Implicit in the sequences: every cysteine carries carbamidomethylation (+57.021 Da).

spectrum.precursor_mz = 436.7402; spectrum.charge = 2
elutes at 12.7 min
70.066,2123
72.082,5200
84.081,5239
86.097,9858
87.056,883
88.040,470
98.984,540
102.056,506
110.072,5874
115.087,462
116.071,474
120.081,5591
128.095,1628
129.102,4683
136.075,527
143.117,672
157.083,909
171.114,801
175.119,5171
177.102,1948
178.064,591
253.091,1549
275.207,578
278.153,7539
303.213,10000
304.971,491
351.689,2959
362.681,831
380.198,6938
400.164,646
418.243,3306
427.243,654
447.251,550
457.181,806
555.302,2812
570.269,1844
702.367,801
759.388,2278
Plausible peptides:
1) IGFHDKR	99%
PTMs: none; Chemical formula: C39H61N13O10; Monoisotopic mass: 871.4664 Da; Matched intensity: 76%; Cleavages seen: 6 of 6; Protein match: EF-hand domain-containing protein (DPMN_027016, A0A9D4LSB1); Protein positions: 161-167; Organism: Dreissena polymorpha; Residues whose order the peaks leave open: none
Peak identities:
303.213,y_2
86.097,immonium L/I
278.153,y_4++
380.198,y_6++
110.072,immonium H
120.081,immonium F
84.081,immonium K-NH3
175.119,y_1
418.243,y_3
351.689,y_5++
555.302,y_4
759.388,y_6
570.269,b_5
253.091,int HD
457.181,int GFHD
171.114,b_2
702.367,y_5
143.117,a_2
400.164,int FHD
88.040,immonium D

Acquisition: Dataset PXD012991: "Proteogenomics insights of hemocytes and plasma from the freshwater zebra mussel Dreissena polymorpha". The sample derives from Dreissena polymorpha. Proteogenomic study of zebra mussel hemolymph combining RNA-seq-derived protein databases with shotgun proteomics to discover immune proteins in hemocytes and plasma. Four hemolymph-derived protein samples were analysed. Enzymatic digestion was performed using trypsin. Source instrument: Q Exactive.